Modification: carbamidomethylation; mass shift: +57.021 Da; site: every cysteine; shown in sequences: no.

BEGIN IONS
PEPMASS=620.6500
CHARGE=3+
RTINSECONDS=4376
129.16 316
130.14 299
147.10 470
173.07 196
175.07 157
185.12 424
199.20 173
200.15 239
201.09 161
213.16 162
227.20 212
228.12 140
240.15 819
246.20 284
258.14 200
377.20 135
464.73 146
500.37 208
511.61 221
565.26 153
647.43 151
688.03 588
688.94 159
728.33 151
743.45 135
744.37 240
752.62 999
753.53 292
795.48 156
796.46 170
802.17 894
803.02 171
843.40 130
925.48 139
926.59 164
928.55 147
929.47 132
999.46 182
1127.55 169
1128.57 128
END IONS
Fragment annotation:
y1 147.10
y2 246.20
y3 377.20
y6 647.43
y12²⁺ 688.03
y13²⁺ 752.62
y14²⁺ 802.17
b3 258.14
y1-H2O 129.16
b3-H2O 240.15
y7-NH3 or y13-H2O²⁺ 743.45
Peptide: GSLVEMRPDDLAAQMVK
Match confidence: 0.90
PTMs: none
Molecular formula: C78H134N22O26S2
Calculated mass: 1858.9281 Da
Explained intensity: 48%
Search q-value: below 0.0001
Species: Mycolicibacterium smegmatis
Residues the ladder does not order: G1-L3, M6-L11, A12-Q14

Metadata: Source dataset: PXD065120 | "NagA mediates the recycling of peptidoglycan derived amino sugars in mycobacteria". Sample origin: Mycolicibacterium smegmatis. Sample conditions: material: whole cells; medium: Middlebrook 7H9; time: mid-exponential phase (OD600 0.8); genotype: wild type. Enzyme used for proteolysis: trypsin. The experiment used Orbitrap Fusion as its mass spectrometer. Fragment masses are of low resolution, good to about 0.5 m/z.